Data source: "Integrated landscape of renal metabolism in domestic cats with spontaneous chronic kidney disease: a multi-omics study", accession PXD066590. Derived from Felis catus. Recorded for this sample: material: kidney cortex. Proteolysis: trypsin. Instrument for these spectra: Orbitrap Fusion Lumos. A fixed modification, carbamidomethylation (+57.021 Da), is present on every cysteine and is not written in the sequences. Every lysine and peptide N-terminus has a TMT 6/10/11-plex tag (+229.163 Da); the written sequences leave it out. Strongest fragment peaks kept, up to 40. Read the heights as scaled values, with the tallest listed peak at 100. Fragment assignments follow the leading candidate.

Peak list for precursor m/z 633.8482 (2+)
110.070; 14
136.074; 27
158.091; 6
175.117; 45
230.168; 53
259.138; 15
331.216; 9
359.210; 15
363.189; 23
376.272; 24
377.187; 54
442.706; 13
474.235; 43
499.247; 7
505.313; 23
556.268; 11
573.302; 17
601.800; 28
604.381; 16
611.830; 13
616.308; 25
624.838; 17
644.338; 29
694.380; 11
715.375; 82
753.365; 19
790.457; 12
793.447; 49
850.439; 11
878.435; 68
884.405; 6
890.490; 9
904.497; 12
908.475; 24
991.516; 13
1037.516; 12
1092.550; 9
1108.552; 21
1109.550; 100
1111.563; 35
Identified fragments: y1 +R = 175.117; y6 = 694.380; y7 +V = 793.447; y8 +D = 908.475; b1 +E = 359.210; b2 +D = 474.235; b3 +V = 573.302; b4 +A = 644.338; b5 +A = 715.375; b6 +Y = 878.435; b7 +I = 991.516; y1-NH3 = 158.091; y2-NH3 = 259.138; a1 = 331.216; a6 = 850.439; precursor-H2O++ = 624.838; imm. Y = 136.074; whole tag = 230.168
Call: EDVAAYITR, probability 99%
Mods: only the fixed ones | Mass error: -0.0 ppm | Share of listed intensity explained: 52% | Cleavages seen: 8 of 8 | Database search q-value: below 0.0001 | Measured neutral mass: 1265.682 Da | Residues whose order the peaks leave open: none